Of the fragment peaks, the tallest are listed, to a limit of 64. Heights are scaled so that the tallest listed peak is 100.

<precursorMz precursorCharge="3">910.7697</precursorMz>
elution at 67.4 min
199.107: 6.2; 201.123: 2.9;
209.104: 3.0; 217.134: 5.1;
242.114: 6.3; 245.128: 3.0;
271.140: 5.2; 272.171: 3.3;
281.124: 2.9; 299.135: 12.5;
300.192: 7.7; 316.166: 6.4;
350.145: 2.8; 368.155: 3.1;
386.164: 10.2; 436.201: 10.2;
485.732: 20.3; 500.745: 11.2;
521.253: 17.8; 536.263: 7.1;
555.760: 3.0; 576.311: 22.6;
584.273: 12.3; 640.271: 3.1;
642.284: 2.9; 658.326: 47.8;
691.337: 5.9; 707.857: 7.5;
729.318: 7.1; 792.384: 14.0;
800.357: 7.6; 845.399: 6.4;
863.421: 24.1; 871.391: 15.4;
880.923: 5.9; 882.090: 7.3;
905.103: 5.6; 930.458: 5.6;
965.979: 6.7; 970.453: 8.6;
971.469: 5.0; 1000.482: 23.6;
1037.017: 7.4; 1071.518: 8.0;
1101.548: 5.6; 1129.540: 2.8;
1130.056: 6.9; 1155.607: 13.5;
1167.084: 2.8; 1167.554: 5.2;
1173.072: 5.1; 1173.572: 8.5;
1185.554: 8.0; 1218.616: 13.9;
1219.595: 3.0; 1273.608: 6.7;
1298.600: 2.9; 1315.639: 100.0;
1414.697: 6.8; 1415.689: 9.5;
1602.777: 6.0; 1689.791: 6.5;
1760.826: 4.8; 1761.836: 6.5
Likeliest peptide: SPGGSSGGAAAAVASGMVPFAHATDSGGSIR 99%
Formula: C113H180N36O41S
Precursor mass error: +1.7 ppm
Source protein: 6-aminohexanoate-cyclic-dimer hydrolase (nylA, Q1CYM7)
Position in protein: 145-175
Precursor neutral mass: 2729.287 Da
Interpreted peaks:
199.107: 6.2 = ?; 201.123: 2.9 = int(SI);
209.104: 3.0 = int(AH); 217.134: 5.1 = int(PF-CO);
242.114: 6.3 = b3; 245.128: 3.0 = int(PF);
271.140: 5.2 = a4; 272.171: 3.3 = ?;
281.124: 2.9 = b4-H2O; 299.135: 12.5 = b4;
300.192: 7.7 = ?; 316.166: 6.4 = int(PFA);
350.145: 2.8 = ?; 368.155: 3.1 = b5-H2O;
386.164: 10.2 = b5; 436.201: 10.2 = ?;
485.732: 20.3 = ?; 500.745: 11.2 = y10 2+;
521.253: 17.8 = ?; 536.263: 7.1 = y11 2+;
555.760: 3.0 = ?; 576.311: 22.6 = y6;
584.273: 12.3 = ?; 640.271: 3.1 = b9-H2O;
642.284: 2.9 = ?; 658.326: 47.8 = y13 2+;
691.337: 5.9 = y7; 707.857: 7.5 = y14 2+;
729.318: 7.1 = b10; 792.384: 14.0 = y8;
800.357: 7.6 = b11; 845.399: 6.4 = y17 2+;
863.421: 24.1 = y9; 871.391: 15.4 = b12;
880.923: 5.9 = y18 2+; 882.090: 7.3 = ?;
905.103: 5.6 = parent-NH3 3+; 930.458: 5.6 = y19 2+;
965.979: 6.7 = y20 2+; 970.453: 8.6 = b13;
971.469: 5.0 = ?; 1000.482: 23.6 = y10;
1037.017: 7.4 = y22 2+; 1071.518: 8.0 = y11;
1101.548: 5.6 = ?; 1129.540: 2.8 = y25 2+;
1130.056: 6.9 = ?; 1155.607: 13.5 = ?;
1167.084: 2.8 = ?; 1167.554: 5.2 = b16-H2O;
1173.072: 5.1 = y26 2+; 1173.572: 8.5 = y26 2+ isotope;
1185.554: 8.0 = b16; 1218.616: 13.9 = ?;
1219.595: 3.0 = ?; 1273.608: 6.7 = y29 2+;
1298.600: 2.9 = ?; 1315.639: 100.0 = y13;
1414.697: 6.8 = y14; 1415.689: 9.5 = y14 isotope;
1602.777: 6.0 = y16; 1689.791: 6.5 = y17;
1760.826: 4.8 = y18; 1761.836: 6.5 = y18 isotope

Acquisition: The sample material stems from Myxococcus xanthus DK 1622. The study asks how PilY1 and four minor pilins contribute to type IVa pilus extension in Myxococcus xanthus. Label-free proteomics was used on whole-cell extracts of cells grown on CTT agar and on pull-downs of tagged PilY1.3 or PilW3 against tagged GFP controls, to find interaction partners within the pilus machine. Recorded for this sample: strain: DK1622 derivative. Digested with trypsin. The experiment used Q Exactive as its mass spectrometer.